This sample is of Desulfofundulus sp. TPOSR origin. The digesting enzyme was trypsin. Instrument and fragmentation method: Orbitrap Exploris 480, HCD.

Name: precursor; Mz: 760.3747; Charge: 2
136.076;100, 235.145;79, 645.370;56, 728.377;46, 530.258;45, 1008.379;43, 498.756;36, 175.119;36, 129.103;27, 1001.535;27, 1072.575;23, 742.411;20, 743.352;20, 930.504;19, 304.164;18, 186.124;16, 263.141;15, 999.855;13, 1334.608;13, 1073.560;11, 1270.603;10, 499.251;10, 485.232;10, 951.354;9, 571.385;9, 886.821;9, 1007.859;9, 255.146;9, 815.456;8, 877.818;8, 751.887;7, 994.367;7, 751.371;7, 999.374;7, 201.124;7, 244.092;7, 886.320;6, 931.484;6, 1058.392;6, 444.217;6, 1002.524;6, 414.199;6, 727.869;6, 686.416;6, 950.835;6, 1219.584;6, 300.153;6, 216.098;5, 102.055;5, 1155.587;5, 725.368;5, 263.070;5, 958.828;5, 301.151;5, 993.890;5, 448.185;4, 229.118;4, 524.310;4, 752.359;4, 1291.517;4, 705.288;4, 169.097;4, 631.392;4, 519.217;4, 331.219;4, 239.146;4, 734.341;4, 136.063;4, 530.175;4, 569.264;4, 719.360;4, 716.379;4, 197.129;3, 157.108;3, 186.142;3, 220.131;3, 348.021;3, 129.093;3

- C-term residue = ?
  Arginine (R).

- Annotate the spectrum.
  - y1, 175.119
- y5, 571.385
- y6, 686.416
- y7, 815.456
- y8, 930.504
- y9, 1001.535
- y10, 1072.575
- y11, 1219.584
- y12, 1334.608
- b2, 186.124
- b3, 301.151
- b4, 448.185
- b5, 519.217
- b7, 705.288
- y1-H2O, 157.108
- b2-NH3, 169.097
- precursor-CH4SO(2+), 728.377
- precursor-H2O(2+), 751.371
- imm. E, 102.055

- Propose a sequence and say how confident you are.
  GKDM[+15.9949]AADEDLALVR
Conf.: secure, 99%

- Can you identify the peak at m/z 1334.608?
  At m/z 1334.608 the ion is y12, which denotes the last 12 residues (DMAADEDLALVR), charge 1+.

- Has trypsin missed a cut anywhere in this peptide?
  After K2; 1 in total.